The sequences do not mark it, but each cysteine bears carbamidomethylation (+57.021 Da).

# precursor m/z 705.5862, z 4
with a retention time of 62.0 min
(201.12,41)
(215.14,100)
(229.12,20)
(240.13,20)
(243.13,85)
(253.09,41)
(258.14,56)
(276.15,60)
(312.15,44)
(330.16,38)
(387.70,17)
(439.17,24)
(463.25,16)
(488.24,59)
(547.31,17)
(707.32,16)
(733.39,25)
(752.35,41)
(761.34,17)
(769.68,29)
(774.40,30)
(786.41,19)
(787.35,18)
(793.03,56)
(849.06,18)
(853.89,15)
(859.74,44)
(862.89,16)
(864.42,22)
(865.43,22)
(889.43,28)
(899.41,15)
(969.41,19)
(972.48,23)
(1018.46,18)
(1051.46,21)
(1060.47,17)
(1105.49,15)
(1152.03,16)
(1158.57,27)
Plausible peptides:
  LESIASVFKDHAEEGTSEDGTKPDEK | 0.90
Modifications: none; Chemical formula: C119H187N31O48; Calculated monoisotopic mass: 2818.3145 Da; Mass error: +0.4 ppm; Bond coverage: 11 of 25; Precursor neutral mass: 2818.316 Da
Matched peaks: 276.15 is y2+, 488.24 is y4+, 774.40 is y7+, 387.70 is y7++, 889.43 is y8+, 1018.46 is y9+, 1105.49 is y10+, 761.34 is y14++, 1060.47 is y19++, 707.32 is y19+++, 793.03 is y22+++, 859.74 is y24+++, 243.13 is b2+, 330.16 is b3+, 258.14 is y2-H2O+, 1051.46 is y19-H2O++, 312.15 is b3-H2O+, 215.14 is a2+, 201.12 is int SI, 253.09 is int DH

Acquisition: The sample comes from Homo sapiens. Peptides were produced with trypsin as the protease. The technique used to fragment the peptides was HCD.